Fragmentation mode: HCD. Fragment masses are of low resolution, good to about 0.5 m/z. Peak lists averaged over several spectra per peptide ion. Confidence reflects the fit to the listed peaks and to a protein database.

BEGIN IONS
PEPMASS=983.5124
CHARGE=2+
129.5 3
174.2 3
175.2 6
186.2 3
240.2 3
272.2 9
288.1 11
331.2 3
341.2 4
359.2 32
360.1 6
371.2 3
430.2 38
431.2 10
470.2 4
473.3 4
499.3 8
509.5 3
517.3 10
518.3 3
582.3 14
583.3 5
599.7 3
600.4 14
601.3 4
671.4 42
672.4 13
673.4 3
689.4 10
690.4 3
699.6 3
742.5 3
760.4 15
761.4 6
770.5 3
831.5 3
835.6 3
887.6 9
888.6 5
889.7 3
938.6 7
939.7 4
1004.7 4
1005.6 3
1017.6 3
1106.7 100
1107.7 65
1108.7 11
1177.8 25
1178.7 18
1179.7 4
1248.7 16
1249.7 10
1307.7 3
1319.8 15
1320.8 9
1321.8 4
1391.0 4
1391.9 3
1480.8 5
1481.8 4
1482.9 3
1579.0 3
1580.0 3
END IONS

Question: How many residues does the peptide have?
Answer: It contains 21 residues.

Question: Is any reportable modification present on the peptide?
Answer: No modification to report.

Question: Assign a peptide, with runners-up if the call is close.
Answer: MNAASTAAAAPAPAATVQVPR, strong

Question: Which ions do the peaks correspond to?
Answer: 175.2 is y1, 272.2 is y2, 499.3 is y4, 699.6 is y6, 770.5 is y7, 938.6 is y9, 939.7 is y9 isotope, 1106.7 is y11, 1107.7 is y11 isotope, 1177.8 is y12, 1178.7 is y12 isotope, 1248.7 is y13, 1249.7 is y13 isotope, 1319.8 is y14, 1320.8 is y14 isotope, 1391.0 is y15, 1391.9 is y15 isotope, 1579.0 is y17, 1580.0 is y17 isotope

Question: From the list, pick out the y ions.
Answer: y1, y2, y4, y6, y7, y9, y11, y12, y13, y14, y15 and y17.

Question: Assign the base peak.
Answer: mz=1106.7; ion=y11; description=the last 11 residues (PAPAATVQVPR), charge 1+

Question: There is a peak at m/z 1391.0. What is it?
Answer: Ion: y15. m/z: 1391.0. Corresponds to the last 15 residues (AAAAPAPAATVQVPR), charge 1+.